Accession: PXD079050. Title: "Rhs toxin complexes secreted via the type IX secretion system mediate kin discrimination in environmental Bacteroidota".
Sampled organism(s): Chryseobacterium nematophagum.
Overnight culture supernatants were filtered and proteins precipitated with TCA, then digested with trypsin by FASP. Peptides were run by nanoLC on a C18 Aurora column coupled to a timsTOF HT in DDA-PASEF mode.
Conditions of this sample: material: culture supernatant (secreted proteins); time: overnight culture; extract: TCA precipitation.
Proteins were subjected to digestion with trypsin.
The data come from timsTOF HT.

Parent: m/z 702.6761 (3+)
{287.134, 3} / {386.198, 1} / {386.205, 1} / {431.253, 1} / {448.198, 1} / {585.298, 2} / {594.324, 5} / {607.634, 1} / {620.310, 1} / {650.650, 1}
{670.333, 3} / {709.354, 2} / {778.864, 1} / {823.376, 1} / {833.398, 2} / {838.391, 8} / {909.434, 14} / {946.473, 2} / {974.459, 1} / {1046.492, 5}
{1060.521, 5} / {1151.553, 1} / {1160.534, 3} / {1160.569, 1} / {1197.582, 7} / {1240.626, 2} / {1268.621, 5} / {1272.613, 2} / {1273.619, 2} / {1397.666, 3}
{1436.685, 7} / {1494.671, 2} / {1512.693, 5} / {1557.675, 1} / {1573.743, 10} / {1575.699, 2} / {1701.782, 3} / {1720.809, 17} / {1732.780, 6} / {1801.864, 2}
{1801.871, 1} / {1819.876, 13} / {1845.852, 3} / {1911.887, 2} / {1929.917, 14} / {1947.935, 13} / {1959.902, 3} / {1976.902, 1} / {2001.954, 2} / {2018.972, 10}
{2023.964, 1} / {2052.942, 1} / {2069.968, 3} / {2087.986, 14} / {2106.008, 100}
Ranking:
- SAQVFHYINHAEDYGLNK (secure, 99%)
Modifications: none
Formula: C95H136N26O29
Monoisotopic mass: 2104.9967 Da
Matched intensity: 86%
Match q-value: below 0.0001
Protein's organism: Chryseobacterium nematophagum
Neutral mass: 2105.006 Da
Order not shown by the fragments: Y14-G15
Annotated peaks: 2106.01 prec, 1720.81 y14, 909.43 y8, 1929.92 y16-H2O, 1947.94 y16, 1819.88 y15, 1573.74 y13, 2018.97 y17, 838.39 y7, 1197.58 b10, 1436.69 y12, 1732.78 b15, 1060.52 b9, 1268.62 b11, 594.32 y5, 1512.69 b13, 1046.49 y9, 1397.67 b12, 287.13 b3, 1959.90 b17, 1845.85 b16, 670.33 b6, 1160.53 y10, 1240.63 a11, 1273.62 y11, 709.35 y6, 2001.95 y17-NH3, 1494.67 b13-H2O, 1801.86 y15-H2O, 946.47 b8, 833.40 b7, 448.20 int(FHY), 778.86 y13-NH3^2, 386.21 b4